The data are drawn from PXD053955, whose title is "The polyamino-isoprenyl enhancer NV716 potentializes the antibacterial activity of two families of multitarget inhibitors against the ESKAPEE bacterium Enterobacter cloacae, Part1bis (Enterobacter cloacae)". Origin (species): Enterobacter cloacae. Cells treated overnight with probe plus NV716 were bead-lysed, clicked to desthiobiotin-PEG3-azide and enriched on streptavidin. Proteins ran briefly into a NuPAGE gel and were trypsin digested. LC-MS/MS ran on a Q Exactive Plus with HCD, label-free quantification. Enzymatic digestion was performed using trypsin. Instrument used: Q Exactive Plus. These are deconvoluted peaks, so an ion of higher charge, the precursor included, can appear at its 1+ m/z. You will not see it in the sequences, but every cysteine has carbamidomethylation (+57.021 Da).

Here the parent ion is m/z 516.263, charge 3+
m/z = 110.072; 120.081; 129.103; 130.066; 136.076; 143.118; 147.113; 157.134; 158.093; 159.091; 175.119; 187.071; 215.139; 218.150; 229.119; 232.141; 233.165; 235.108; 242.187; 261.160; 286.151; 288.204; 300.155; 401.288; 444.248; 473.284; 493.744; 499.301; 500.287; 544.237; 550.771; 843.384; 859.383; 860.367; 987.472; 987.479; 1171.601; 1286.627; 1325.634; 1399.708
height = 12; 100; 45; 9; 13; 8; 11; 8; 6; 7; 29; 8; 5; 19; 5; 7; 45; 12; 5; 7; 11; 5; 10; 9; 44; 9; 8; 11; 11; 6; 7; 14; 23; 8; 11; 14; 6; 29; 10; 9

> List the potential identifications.
1) FLDALKGENDPEAK	0.99

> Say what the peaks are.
[(120.081, "immonium F"), (129.103, "y1-H2O"), (147.113, "y1"), (187.071, "internal-DA"), (218.150, "y2"), (229.119, "internal-LD"), (233.165, "a2"), (242.187, "internal-LK"), (261.160, "b2"), (300.155, "internal-LDA"), (444.248, "y4"), (859.383, "y8"), (987.472, "y9"), (1171.601, "y11"), (1286.627, "y12"), (1399.708, "y13")]